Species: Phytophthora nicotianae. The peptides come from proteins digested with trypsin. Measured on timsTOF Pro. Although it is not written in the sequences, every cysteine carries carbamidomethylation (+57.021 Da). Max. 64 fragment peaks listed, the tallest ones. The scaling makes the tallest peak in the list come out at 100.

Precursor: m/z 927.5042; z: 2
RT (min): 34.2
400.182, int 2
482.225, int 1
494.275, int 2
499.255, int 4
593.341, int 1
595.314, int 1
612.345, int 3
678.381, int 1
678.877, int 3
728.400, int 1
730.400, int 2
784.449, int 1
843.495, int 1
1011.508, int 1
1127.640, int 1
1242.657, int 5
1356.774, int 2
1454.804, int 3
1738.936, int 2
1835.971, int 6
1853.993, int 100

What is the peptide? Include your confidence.
DGNLVIN[Deamidated]GQVIHVFTAR (confidence 0.95)

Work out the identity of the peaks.
400.18 [b4]; 482.23 [b5-NH3]; 494.28 [y4]; 499.26 [b5]; 593.34 [y5]; 595.31 [b6-NH3]; 612.35 [b6]; 678.38 [y12^2+]; 730.40 [y6]; 784.45 [y14^2+]; 843.50 [y7]; 1011.51 [b10]; 1127.64 [y10]; 1242.66 [y11]; 1454.80 [y13]; 1738.94 [y16]; 1853.99 [parent]

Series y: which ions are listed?
y4, y5, y6, y7, y10, y11, y12, y13, y14 and y16.

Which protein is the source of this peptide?
Glyceraldehyde-3-phosphate dehydrogenase (AM588_10000198, A0A0W8CA57), residues 65 to 81 (not unique: other genes encoding it, 4).